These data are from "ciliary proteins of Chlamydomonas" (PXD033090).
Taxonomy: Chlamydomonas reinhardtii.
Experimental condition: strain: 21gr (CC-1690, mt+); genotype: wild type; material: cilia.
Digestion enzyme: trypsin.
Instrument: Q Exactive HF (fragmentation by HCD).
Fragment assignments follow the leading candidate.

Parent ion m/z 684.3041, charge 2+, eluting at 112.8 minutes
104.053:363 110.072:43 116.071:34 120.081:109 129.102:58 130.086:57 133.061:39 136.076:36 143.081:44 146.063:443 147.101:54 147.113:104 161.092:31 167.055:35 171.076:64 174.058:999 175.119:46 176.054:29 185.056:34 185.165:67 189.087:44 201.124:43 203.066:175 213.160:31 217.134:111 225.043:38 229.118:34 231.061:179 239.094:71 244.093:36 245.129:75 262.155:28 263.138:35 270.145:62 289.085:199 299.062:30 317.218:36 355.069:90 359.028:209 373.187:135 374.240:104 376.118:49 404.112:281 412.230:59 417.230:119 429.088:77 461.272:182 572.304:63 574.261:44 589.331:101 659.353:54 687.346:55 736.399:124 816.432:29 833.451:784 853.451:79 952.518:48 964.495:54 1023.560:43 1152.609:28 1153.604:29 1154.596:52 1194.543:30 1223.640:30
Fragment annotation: 147.11: y1 +K | 317.22: y3 +GI | 374.24: y4 +G | 461.27: y5 +S | 589.33: y6 +Q | 736.40: y7 +F | 833.45: y8 +P | 417.23: y8(2+) | 964.50: y9 +M | 1194.54: y11 +DD | 174.06: b1 +(+42.01)-M | 289.09: b2 +D | 404.11: b3 +D | 129.10: y1-18 | 130.09: y1-17 | 572.30: y6-17 | 816.43: y8-17 | 146.06: a1 | 376.12: a3 | 203.07: DD-28 internal | 217.13: PF-28 internal | 231.06: DD internal | 245.13: PF internal | 373.19: PFQ internal | 574.26: PFQSGG internal | 104.05: immonium M | 120.08: immonium F
Best match: (+42.01)-MDDMPFQSGGIK (confidence 0.99)
Modifications: acetylation on the N-terminus; Calculated monoisotopic mass: 1366.5897 Da; Precursor mass error: +2.9 ppm; Explained intensity: 73%; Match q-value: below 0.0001; From protein: Mr19,000 outer arm dynein light chain (CHLRE_12g527750v5, O04355); Observed mass: 1366.594 Da
Likely co-fragmented peptide: STVEAAGDVAEAVGDAVVHGAK/3 at m/z 685.01, with 189.09: b2 | 412.23: y4 | 853.45: y9 | 952.52: y10 | 1023.56: y11 | 1223.64: y13